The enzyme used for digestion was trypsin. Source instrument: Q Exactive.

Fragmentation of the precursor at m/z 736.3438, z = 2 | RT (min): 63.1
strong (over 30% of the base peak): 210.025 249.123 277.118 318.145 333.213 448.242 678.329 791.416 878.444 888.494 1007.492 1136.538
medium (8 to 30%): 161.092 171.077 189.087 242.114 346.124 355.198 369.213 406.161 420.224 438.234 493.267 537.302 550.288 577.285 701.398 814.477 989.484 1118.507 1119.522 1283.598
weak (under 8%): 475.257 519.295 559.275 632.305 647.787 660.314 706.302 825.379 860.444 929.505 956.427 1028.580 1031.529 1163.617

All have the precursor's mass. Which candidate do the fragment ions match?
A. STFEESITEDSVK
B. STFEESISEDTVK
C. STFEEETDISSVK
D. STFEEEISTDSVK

Option A: STFEESITEDSVK. Count the b and y ions that match: 10 for A, 7 for B, 6 for C and 7 for D.

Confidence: very strong, 99%
Assignments: 333.213 -> y(3), 448.242 -> y(4), 577.285 -> y(5), 678.329 -> y(6), 791.416 -> y(7), 878.444 -> y(8), 1007.492 -> y(9), 1136.538 -> y(10), 1283.598 -> y(11), 189.087 -> b(2), 559.275 -> y(5)-18, 660.314 -> y(6)-18, 860.444 -> y(8)-18, 989.484 -> y(9)-18, 1118.507 -> y(10)-18, 1119.522 -> y(10)-17, 171.077 -> b(2)-18, 318.145 -> b(3)-18, 161.092 -> a(2), 249.123 -> int. TF, 277.118 -> int. FE, 346.124 -> int. EES, 406.161 -> int. FEE